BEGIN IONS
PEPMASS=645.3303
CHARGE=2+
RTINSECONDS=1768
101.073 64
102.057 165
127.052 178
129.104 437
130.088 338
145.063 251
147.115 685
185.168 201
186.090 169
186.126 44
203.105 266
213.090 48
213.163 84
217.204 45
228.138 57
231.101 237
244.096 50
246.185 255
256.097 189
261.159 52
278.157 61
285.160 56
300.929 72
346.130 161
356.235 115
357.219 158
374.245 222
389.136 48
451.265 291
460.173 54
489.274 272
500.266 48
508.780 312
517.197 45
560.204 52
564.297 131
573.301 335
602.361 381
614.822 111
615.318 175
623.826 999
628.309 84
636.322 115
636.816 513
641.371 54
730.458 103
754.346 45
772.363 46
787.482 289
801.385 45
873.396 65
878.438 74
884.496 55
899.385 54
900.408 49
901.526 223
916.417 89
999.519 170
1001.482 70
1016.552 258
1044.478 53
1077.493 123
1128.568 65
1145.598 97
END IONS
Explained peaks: 147.115 [y1 +K] | 246.185 [y2 +V] | 374.245 [y3 +Q] | 489.274 [y4 +D] | 602.361 [y5 +L] | 730.458 [y6 +K] | 787.482 [y7 +G] | 901.526 [y8 +N] | 451.265 [y8^2] | 1016.552 [y9 +D] | 508.780 [y9^2] | 1145.598 [y10 +E] | 573.301 [y10^2] | 145.063 [b1 +(+43.01)-T] | 389.136 [b3 +ED] | 560.204 [b5 +NG] | 801.385 [b7 +KL] | 916.417 [b8 +D] | 1044.478 [b9 +Q] | 129.104 [y1-18] | 130.088 [y1-17] | 356.235 [y3-18] | 357.219 [y3-17] | 884.496 [y8-17] | 999.519 [y9-17] | 500.266 [y9-17^2] | 1128.568 [y10-17] | 564.297 [y10-18^2] | 256.097 [b2-18] | 899.385 [b8-17] | 636.322 [p-18^2] | 636.816 [p-17^2] | 186.126 [internal GK] | 228.138 [internal QV] | 244.096 [internal DQ] | 101.073 [imm Q] | 102.057 [imm E]
Likeliest peptide: (+43.01)-TEDNGKLDQVK
Reliability: very likely
Other candidates: n/a
Modified residues: carbamylation on the N-terminus | Formula: C52H88N16O22 | Theoretical neutral mass: 1288.6259 Da | Precursor mass error: +15.6 ppm | Share of listed intensity explained: 66% | Bonds covered: 10 of 10 | Source protein: CsbD family protein (CKN69_06385, A0A2R8A3H7) | Organism: Carnobacterium divergens | Neutral mass: 1288.646 Da

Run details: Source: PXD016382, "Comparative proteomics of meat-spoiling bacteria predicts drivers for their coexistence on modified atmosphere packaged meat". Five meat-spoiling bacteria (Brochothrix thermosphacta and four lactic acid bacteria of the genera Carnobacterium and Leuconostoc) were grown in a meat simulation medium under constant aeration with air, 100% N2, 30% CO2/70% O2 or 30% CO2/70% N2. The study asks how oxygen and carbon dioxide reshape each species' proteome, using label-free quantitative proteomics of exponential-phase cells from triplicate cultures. Sample details: material: bacterial cells; medium: meat simulation medium; time: exponential growth phase. Protein cleavage by trypsin. Acquired on Q Exactive HF-X with HCD.